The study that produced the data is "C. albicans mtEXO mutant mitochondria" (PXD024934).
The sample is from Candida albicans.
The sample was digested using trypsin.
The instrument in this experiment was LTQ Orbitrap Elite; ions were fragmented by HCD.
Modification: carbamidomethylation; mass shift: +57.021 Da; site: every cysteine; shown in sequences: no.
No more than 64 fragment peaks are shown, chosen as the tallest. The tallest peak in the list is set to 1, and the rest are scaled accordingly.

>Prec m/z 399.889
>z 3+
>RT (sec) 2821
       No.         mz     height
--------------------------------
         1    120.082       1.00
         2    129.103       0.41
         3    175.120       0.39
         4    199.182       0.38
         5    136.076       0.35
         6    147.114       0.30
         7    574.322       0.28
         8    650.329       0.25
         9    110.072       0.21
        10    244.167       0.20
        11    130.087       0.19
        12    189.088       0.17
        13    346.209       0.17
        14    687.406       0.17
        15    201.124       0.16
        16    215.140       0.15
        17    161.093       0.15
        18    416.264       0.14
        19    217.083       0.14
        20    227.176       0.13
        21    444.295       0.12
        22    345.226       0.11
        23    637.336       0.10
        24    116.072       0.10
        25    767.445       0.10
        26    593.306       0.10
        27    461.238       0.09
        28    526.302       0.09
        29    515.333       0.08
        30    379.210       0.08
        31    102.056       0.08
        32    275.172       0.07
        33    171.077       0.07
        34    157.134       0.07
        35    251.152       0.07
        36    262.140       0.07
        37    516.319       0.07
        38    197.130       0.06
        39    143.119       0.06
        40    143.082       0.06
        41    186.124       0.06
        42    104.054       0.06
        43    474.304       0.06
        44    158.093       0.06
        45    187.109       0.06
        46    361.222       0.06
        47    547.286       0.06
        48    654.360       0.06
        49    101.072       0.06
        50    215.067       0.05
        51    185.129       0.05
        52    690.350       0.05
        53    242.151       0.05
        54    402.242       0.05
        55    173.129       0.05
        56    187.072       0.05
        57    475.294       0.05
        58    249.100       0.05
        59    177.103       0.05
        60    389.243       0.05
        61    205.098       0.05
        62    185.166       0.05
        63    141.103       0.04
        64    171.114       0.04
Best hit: TSEIIQHLEK, almost certain
PTMs: none; Calculated monoisotopic mass: 1196.6401 Da; Matched intensity: 24%; Backbone bonds with an ion: 6 of 9; Species: Candida albicans
Fragment assignments: 129.103 [y1-H2O], 147.114 [y1], 110.072 [imm(H)], 130.087 [y1-NH3], 189.088 [b2], 161.093 [a2], 637.336 [y5-NH3], 767.445 [y6], 526.302 [y4], 102.056 [imm(E)], 171.077 [b2-H2O], 654.360 [y5], 101.072 [imm(Q)], 389.243 [y3]
Probable co-eluting peptide: ILLDAGAK, 2+, precursor 400.75. Ions: 227.176 [b2], 275.172 [y3], 346.209 [y4], 461.238 [y5], 574.322 [y6], 687.406 [y7]